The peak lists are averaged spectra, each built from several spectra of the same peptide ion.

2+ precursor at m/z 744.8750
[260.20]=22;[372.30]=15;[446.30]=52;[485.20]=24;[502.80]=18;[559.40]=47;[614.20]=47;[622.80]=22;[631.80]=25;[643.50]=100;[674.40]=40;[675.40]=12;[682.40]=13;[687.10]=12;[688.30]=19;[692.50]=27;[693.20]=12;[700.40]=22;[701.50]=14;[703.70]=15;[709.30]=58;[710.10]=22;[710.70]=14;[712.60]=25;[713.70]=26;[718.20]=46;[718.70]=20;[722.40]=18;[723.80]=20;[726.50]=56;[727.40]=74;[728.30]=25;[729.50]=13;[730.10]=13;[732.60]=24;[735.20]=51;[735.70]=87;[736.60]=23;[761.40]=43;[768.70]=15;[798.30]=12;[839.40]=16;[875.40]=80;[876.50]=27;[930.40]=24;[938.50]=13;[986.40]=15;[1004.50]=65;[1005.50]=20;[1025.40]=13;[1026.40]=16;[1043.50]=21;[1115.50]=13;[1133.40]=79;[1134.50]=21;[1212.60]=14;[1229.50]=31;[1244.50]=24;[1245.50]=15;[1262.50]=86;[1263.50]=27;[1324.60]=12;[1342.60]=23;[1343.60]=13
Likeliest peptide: LLEEENSDLGELK - 0.99
Modified residues: none
Formula: C63H105N15O26
Theoretical neutral mass: 1487.7355 Da
Peak annotations: 260.20 = y2 | 372.30 = y7-H2O^2 or y3-NH3 | 446.30 = y4 | 485.20 = b4 | 502.80 = y9^2 | 559.40 = y5 | 614.20 = b5 | 631.80 = y11^2 | 674.40 = y6 | 675.40 = y6 isotope | 688.30 = y12^2 | 735.70 = precursor-H2O^2 | 761.40 = y7 | 798.30 = b7-NH3 | 875.40 = y8 | 876.50 = y8 isotope | 930.40 = b8 | 986.40 = y9-H2O | 1004.50 = y9 | 1005.50 = y9 isotope | 1025.40 = b9-H2O | 1026.40 = b9-NH3 | 1043.50 = b9 | 1115.50 = y10-H2O | 1133.40 = y10 | 1134.50 = y10 isotope | 1212.60 = b11-NH3 | 1229.50 = b11 | 1244.50 = y11-H2O | 1245.50 = y11-H2O isotope | 1262.50 = y11 | 1263.50 = y11 isotope | 1324.60 = b12-H2O | 1342.60 = b12 | 1343.60 = b12 isotope

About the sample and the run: Species sampled: Schizosaccharomyces pombe. Fragmentation was done with CID. Fragment masses are of low resolution, good to about 0.5 m/z.